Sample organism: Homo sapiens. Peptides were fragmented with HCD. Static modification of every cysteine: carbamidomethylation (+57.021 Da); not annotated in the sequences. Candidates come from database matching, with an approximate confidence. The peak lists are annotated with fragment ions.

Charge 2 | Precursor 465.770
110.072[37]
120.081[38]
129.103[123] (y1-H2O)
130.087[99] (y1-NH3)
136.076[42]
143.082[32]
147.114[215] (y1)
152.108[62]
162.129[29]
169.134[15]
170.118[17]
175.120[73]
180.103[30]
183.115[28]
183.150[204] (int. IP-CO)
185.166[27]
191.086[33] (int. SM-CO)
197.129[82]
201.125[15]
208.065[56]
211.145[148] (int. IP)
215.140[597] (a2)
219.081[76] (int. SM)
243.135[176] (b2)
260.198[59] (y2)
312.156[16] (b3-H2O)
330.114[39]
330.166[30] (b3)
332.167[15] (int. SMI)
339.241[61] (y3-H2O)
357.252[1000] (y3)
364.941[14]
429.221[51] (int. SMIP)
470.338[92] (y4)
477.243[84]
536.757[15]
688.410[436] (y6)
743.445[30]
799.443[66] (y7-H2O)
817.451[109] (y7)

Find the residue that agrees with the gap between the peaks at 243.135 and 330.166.
The difference is 87.031, which corresponds to serine (S), residue mass 87.032.

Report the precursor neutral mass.
929.525 Da, the result of (m/z minus 1.00728) times 2.

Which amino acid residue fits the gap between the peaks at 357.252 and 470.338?
Spacing 113.086 -> leucine or isoleucine (L/I), residue mass 113.084.

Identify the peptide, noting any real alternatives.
{"LESMIPIK": 0.90}

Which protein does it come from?
Protein YIPF3 (YIPF3, Q9GZM5), residues 134 to 141.